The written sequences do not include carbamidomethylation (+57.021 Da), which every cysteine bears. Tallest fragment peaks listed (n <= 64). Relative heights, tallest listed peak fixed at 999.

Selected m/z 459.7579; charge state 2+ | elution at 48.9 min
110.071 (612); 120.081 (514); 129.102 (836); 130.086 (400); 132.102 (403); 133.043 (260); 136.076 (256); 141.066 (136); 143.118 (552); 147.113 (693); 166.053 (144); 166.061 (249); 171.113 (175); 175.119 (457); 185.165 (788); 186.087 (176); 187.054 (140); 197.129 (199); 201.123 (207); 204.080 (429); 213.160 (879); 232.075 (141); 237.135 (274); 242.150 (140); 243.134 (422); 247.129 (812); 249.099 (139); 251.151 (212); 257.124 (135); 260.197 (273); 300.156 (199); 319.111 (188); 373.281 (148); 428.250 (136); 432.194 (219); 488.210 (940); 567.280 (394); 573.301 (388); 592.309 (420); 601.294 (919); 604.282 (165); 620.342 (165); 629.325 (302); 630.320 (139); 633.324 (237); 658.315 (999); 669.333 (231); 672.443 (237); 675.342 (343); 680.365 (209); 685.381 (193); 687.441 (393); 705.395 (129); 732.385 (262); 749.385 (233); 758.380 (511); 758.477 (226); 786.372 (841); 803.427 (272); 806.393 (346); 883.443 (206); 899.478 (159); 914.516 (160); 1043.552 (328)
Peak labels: 147.11 [y_1 +K]; 260.20 [y_2 +I]; 373.28 [y_3 +L]; 687.44 [y_6 +NSI]; 758.48 [y_7 +A]; 232.08 [b_2 +CA]; 129.10 [y_1-H2O]; 130.09 [y_1-NH3]; 133.04 [a_1]; 204.08 [a_2]
Rank 1: CANSILIK (highly likely, 90%)
Mods: only the fixed ones | Molecular formula: C39H71N11O12S | Theoretical neutral mass: 917.5004 Da | Explained intensity: 17% | Bonds covered: 5 of 7 | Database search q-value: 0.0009 | Measured neutral mass: 917.501 Da

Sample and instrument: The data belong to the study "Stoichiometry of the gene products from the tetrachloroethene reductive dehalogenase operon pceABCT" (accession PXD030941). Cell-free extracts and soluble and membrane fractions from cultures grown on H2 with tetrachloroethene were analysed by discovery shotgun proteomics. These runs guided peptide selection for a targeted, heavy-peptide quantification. The peptides come from proteins digested with trypsin. Spectrometer: Orbitrap Exploris 480.